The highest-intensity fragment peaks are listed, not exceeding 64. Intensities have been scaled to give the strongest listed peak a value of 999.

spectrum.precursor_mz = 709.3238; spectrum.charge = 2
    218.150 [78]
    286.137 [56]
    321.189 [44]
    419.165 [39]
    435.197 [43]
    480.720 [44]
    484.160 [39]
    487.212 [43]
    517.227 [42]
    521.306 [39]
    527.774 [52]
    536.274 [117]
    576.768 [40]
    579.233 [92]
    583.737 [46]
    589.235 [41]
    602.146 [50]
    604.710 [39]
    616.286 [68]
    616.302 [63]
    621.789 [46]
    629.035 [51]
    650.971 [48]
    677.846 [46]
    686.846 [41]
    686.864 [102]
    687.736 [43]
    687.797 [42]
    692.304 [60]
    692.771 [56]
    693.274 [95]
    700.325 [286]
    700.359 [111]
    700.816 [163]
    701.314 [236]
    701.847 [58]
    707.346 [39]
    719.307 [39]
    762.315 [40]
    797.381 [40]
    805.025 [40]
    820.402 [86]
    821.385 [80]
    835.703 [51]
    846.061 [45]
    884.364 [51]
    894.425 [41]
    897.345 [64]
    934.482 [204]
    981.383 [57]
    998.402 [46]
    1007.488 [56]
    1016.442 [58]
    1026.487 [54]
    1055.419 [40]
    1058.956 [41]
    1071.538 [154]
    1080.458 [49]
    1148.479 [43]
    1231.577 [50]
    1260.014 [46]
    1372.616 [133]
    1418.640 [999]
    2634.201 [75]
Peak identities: 484.160 is b_3, 536.274 is y_10^2, 579.233 is b_4-H2O, 583.737 is b_10-H2O^2, 616.286 is y_11^2, 693.274 is b_5-H2O, 700.325 is precursor-H2O^2, 700.816 is precursor-NH3^2, 701.314 is precursor-NH3^2 isotope, 707.346 is y_7, 821.385 is y_8, 897.345 is b_7, 934.482 is y_9, 981.383 is b_8-NH3, 998.402 is b_8, 1071.538 is y_10, 1080.458 is b_9-NH3, 1231.577 is y_11
Top candidate: (cam)-EC(cam)HLNADTVSSK (medium); E(cam)C(cam)HLNADTVSSK (very low)
Same sequence; the site is what is uncertain.
Neutral mass: 1416.633 Da

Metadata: Sample: Mus musculus. The sample: material: sperm; genotype: wild type; extract: urea lysate, trypsin digest. For digestion, trypsin was used. Measurements were performed with timsTOF Pro as the instrument.